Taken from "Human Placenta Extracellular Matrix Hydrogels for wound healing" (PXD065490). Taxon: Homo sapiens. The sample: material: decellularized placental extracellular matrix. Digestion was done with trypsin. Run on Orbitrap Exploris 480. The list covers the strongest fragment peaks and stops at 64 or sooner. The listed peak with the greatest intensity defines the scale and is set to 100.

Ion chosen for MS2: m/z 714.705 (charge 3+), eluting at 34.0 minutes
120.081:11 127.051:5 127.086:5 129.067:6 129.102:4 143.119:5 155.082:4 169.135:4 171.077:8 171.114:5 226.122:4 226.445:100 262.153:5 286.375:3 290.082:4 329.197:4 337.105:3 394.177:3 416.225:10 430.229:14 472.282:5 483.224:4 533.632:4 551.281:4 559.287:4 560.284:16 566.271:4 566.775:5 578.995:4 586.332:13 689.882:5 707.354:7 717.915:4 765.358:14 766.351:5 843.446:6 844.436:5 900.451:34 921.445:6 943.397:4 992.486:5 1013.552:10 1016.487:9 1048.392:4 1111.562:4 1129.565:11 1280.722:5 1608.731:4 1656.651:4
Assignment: GAQ(deam)GPAGPAGPPGLIGEQGISGPR (0.85)
Calculated mass: 2141.0865 Da
Matched intensity: 33%
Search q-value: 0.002
Organism: Homo sapiens
Order not fixed by the main ion series: G1-A2, Q3-A6, G7-G10, P12-G13, E17-Q18, G19-I20, G22-R24
Ion assignments:
120.081 11 unassigned
127.051 5 unassigned
127.086 5 unassigned
129.067 6 b2
129.102 4 unassigned
143.119 5 unassigned
155.082 4 unassigned
169.135 4 unassigned
171.077 8 unassigned
171.114 5 unassigned
226.122 4 int(GPA)
226.445 100 unassigned
262.153 5 unassigned
286.375 3 unassigned
290.082 4 unassigned
329.197 4 y3
337.105 3 unassigned
394.177 3 b5-H2O
416.225 10 y4
430.229 14 unassigned
472.282 5 unassigned
483.224 4 b6
533.632 4 unassigned
551.281 4 unassigned
559.287 4 unassigned
560.284 16 unassigned
566.271 4 unassigned
566.775 5 unassigned
578.995 4 unassigned
586.332 13 y6
689.882 5 unassigned
707.354 7 unassigned
717.915 4 unassigned
765.358 14 b10
766.351 5 unassigned
843.446 6 y8
844.436 5 unassigned
900.451 34 y9
921.445 6 unassigned
943.397 4 unassigned
992.486 5 unassigned
1013.552 10 y10
1016.487 9 b13
1048.392 4 unassigned
1111.562 4 b14-H2O
1129.565 11 b14
1280.722 5 y13
1608.731 4 unassigned
1656.651 4 unassigned